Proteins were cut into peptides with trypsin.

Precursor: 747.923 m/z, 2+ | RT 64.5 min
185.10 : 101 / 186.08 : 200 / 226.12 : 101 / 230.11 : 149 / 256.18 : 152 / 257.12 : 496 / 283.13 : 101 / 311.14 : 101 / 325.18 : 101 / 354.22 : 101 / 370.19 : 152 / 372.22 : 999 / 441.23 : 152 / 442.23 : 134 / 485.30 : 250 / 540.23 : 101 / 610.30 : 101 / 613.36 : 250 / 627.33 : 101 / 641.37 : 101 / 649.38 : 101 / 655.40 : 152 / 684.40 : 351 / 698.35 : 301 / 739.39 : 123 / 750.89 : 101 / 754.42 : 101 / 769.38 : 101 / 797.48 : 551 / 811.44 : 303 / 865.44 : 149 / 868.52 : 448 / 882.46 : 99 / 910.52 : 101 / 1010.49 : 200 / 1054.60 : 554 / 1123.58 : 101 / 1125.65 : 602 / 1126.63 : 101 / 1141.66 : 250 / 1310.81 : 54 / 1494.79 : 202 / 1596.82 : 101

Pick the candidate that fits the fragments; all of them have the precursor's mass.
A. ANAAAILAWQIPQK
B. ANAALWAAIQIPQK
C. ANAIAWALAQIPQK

Answer: C (ANAIAWALAQIPQK). Tally of matched b and y ions: 7 for A, 14 for B and 17 for C.

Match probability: 99%
Ion assignments: 186.08: b2, 226.12: internal PQ, 257.12: b3, 370.19: b4, 372.22: y3, 441.23: b5, 485.30: y4, 610.30: b6-NH3, 613.36: y5, 627.33: b6, 655.40: y12++, 684.40: y6, 698.35: b7, 739.39: parent-NH3++, 797.48: y7, 811.44: b8, 865.44: b9-NH3, 868.52: y8, 882.46: b9, 1010.49: b10, 1054.60: y9, 1123.58: b11, 1125.65: y10